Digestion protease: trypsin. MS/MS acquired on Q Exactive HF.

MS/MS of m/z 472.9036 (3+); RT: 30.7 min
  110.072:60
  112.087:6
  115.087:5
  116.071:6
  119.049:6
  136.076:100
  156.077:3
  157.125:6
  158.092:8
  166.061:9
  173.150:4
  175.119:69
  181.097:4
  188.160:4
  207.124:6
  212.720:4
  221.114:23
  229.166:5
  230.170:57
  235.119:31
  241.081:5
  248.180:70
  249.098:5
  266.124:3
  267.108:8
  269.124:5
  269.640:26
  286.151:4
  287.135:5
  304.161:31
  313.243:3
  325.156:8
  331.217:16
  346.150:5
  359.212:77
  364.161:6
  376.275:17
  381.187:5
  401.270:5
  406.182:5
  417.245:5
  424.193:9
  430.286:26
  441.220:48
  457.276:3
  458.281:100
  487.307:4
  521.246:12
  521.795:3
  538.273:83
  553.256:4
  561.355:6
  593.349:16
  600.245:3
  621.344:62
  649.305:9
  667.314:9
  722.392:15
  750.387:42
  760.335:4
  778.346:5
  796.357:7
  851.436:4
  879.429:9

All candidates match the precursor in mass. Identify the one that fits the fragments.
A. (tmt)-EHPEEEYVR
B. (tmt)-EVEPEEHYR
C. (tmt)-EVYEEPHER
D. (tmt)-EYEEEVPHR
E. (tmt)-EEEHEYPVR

C

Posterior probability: 0.99
Fragment ions: 175.12 y1 | 304.16 y2 | 441.22 y3 | 221.11 y3++ | 538.27 y4 | 269.64 y4++ | 667.31 y5 | 796.36 y6 | 266.12 y6+++ | 359.21 b1 | 458.28 b2 | 621.34 b3 | 750.39 b4 | 879.43 b5 | 158.09 y1-NH3 | 286.15 y2-H2O | 287.14 y2-NH3 | 424.19 y3-NH3 | 521.25 y4-NH3 | 649.31 y5-H2O | 325.16 y5-H2O++ | 778.35 y6-H2O | 331.22 a1 | 430.29 a2 | 593.35 a3 | 722.39 a4 | 851.44 a5 | 207.12 internal-PH-CO | 235.12 internal-PH | 249.10 internal-HE-H2O | 267.11 internal-HE | 346.15 internal-EPH-H2O | 364.16 internal-EPH | 110.07 Imm-H | 112.09 Imm-R-NH3 | 136.08 Imm-Y | 230.17 tag ion